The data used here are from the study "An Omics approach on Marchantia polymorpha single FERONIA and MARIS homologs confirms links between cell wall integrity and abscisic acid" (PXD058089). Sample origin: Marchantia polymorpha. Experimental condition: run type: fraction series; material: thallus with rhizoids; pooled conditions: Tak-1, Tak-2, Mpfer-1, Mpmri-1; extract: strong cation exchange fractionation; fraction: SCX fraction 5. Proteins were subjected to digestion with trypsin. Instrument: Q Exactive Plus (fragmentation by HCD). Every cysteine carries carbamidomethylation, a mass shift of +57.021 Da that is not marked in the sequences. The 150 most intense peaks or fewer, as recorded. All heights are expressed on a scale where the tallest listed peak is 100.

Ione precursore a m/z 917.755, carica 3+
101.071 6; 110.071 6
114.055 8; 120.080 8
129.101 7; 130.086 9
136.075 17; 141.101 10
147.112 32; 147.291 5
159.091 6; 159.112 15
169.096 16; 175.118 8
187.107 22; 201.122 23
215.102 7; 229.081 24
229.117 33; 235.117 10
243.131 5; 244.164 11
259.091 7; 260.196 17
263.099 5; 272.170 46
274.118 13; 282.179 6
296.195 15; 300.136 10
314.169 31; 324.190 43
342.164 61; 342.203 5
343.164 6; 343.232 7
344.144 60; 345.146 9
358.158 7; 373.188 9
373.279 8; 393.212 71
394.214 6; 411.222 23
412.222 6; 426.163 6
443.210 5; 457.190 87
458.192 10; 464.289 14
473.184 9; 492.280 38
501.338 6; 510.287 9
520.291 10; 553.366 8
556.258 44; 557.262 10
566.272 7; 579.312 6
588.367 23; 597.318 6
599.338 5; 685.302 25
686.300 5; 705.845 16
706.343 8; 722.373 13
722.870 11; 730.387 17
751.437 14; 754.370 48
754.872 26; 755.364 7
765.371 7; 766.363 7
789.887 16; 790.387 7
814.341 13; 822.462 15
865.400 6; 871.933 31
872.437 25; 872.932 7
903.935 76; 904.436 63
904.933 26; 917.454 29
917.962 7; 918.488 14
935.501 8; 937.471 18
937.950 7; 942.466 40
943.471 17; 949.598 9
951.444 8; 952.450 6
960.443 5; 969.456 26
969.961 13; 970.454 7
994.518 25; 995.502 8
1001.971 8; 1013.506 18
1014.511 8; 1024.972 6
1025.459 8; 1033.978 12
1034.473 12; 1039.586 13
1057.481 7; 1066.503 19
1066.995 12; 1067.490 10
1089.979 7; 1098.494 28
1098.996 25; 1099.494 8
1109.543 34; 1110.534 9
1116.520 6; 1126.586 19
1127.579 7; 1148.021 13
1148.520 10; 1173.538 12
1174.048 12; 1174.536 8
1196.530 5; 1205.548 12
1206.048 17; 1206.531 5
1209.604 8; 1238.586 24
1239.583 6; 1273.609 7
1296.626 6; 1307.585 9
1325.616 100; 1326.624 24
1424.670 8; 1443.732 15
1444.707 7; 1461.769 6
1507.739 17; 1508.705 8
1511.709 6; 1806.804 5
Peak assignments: y1 = 175.118, y2 = 272.170, y6 = 730.387, y8 = 942.466, y9 = 1013.506, y10 = 1126.586, y11 = 1273.609, y12++ = 705.845, y13 = 1507.739, y13++ = 754.370, y14++ = 789.887, y16++ = 903.935, y17++ = 969.456, y18++ = 1033.978, y19++ = 1098.494, y20++ = 1148.021, y21++ = 1205.548, b1 = 114.055, b2 = 229.081, b3 = 342.164, b4 = 457.190, b5 = 556.258, b6 = 685.302, b7 = 814.341, y9-H2O = 995.502, y13-CH4SO = 1443.732, y13-CH4SO++ = 722.373, y16-CH4SO++ = 871.933, y17-H2O++ = 960.443, y18-CH4SO++ = 1001.971, y18-H2O++ = 1024.972, y18-NH3++ = 1025.459, y19-CH4SO++ = 1066.503, y19-NH3++ = 1089.979, y21-CH4SO++ = 1173.538, y21-H2O++ = 1196.530, a3 = 314.169, internal AP-CO = 141.101, internal AP = 169.096, internal DV-CO = 187.107, internal DI-CO = 201.122, internal DV = 215.102, internal DI = 229.117, internal PH = 235.117, internal EE = 259.091, internal LAP = 282.179, internal PMA = 300.136, internal DID = 344.144, internal VEE = 358.158, internal DIDV = 443.210, internal DVEE = 473.184, internal PHM[+15.9949]LA = 566.272, immonium H = 110.071, internal DID isotope = 345.146, b4 isotope = 458.192, b5 isotope = 557.262, b6 isotope = 686.300, y12++ isotope = 706.343, y13-CH4SO++ isotope = 722.870, y13++ isotope = 754.872, y14++ isotope = 790.387, y16-CH4SO++ isotope = 872.437, y16-CH4SO++ 2nd isotope = 872.932, y16++ isotope = 904.436, y16++ 2nd isotope = 904.933, y8 isotope = 943.471, y17++ isotope = 969.961, y9 isotope = 1014.511, y18++ isotope = 1034.473, y19++ isotope = 1098.996, y19++ 2nd isotope = 1099.494, y10 isotope = 1127.579, y20++ isotope = 1148.520, y21-CH4SO++ isotope = 1174.048, y21++ isotope = 1206.048
Candidate: [+42.0106]-ADIDVEEMPMAPHM[+15.9949]LAPDMVVEPR
Assignment confidence: confident
Other possibilities: none in contention
Molecular formula: C117H187N29O39S4
Theoretical neutral mass: 2750.2424 Da
Backbone bonds with an ion: 18 of 23
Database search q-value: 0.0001
From protein: Eukaryotic translation initiation factor 3 subunit B (AXG93_2646s1190, A0A176W7B0)
Species: Marchantia polymorpha
Order not fixed by the main ion series: P9-M10, P17-D18, M19-E22